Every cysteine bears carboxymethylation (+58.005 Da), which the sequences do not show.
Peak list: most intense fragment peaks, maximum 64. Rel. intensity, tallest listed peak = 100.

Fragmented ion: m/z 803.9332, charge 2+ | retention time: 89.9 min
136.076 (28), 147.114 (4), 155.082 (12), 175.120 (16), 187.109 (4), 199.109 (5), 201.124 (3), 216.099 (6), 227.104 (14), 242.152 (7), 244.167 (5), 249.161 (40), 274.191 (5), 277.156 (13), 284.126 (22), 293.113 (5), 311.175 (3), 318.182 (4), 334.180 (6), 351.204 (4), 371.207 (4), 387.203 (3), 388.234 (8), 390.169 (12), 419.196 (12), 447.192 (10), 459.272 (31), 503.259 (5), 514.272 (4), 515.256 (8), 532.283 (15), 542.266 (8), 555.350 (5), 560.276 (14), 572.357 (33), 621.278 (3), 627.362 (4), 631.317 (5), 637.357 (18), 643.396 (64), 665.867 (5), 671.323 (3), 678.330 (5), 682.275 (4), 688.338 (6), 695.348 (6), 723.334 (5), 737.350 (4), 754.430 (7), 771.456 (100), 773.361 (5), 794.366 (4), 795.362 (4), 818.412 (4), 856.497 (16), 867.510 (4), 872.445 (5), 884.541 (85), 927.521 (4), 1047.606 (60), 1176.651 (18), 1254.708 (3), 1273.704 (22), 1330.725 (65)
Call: YLGPEYLQAIANVR, probability 99%
Modified residues: none; Chemical formula: C74H115N19O21; Intensity explained: 84%; Cleavages seen: 12 of 13; Observed mass: 1605.852 Da
Assigned peaks:
175.120 → y1
274.191 → y2
388.234 → y3
459.272 → y4
572.357 → y5
643.396 → y6
771.456 → y7
884.541 → y8
1047.606 → y9
1176.651 → y10
1273.704 → y11
637.357 → y11 2+
1330.725 → y12
665.867 → y12 2+
277.156 → b2
334.180 → b3
560.276 → b5
371.207 → y3-NH3
754.430 → y7-NH3
867.510 → y8-NH3
542.266 → b5-H2O
818.412 → b7-H2O
249.161 → a2
532.283 → a5
155.082 → internal GP
199.109 → internal PE-CO
227.104 → internal PE
242.152 → internal LQ
284.126 → internal GPE
390.169 → internal PEY
447.192 → internal GPEY
503.259 → internal PEYL
631.317 → internal PEYLQ
136.076 → Y immonium

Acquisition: Sample species: Sus scrofa. The digest was prepared with trypsin. MS/MS acquired on Orbitrap Fusion.